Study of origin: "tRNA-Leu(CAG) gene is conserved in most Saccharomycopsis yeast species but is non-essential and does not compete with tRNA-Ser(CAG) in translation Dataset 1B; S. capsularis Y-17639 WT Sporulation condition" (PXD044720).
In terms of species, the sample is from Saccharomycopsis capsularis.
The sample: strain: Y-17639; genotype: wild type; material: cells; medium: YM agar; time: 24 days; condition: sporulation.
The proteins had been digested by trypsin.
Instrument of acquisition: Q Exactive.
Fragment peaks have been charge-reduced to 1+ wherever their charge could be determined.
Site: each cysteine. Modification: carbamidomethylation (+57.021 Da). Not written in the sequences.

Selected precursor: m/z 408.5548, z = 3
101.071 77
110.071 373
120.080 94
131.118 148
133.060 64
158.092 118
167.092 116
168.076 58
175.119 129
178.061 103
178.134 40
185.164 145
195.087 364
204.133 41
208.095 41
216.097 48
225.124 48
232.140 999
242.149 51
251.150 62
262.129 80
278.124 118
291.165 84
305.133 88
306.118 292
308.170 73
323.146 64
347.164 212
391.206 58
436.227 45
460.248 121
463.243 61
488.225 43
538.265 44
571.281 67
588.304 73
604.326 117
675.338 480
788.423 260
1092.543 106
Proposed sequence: LQGHLSQIDGR
Reliability: secure, 99%
Alternatives: -
Modified residues: none | Chemical formula: C51H86N18O17 | Calculated mass: 1222.6418 Da | Share of listed intensity explained: 70% | Protein match: Protein YOP1 (DASC09_050020, A0AAV5QS29) | Residues: 11-21
Marked peaks:
m/z 101.071: immonium Q
m/z 110.071: immonium H
m/z 158.092: y1-17
m/z 167.092: internal GH-28
m/z 175.119: y1
m/z 195.087: internal GH
m/z 216.097: internal SQ
m/z 225.124: b2-17
m/z 232.140: y2
m/z 242.149: b2
m/z 251.150: internal HL
m/z 308.170: internal GHL
m/z 323.146: internal QGH
m/z 347.164: y3
m/z 436.227: b4
m/z 460.248: y4
m/z 463.243: y8^2
m/z 571.281: y5-17
m/z 588.304: y5
m/z 675.338: y6
m/z 788.423: y7
m/z 1092.543: y10-18